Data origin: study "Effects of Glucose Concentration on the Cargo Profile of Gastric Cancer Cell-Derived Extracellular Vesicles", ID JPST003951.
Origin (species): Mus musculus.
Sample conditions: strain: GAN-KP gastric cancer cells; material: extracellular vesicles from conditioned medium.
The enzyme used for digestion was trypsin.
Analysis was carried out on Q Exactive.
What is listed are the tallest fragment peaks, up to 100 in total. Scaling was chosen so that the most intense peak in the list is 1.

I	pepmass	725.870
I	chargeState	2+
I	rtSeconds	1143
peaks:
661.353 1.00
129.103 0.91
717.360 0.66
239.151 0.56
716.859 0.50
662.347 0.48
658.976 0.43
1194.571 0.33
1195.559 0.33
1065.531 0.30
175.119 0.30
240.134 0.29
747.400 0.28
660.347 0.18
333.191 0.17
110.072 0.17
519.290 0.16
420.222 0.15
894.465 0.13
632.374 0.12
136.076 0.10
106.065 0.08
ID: QKEGNFDIVSGTR (confidence 0.99)
Mods: none
Calculated monoisotopic mass: 1449.7212 Da
Bonds covered: 9 of 12
Interpreted peaks: y1 = 175.119 | b2-H2O = 239.151 | b2-NH3 = 240.134 | y3 = 333.191 | y4 = 420.222 | y5 = 519.290 | y6 = 632.374 | prec-H2O^2 = 716.859 | prec-NH3^2 = 717.360 | y7 = 747.400 | y8 = 894.465 | y10 = 1065.531 | y11 = 1194.571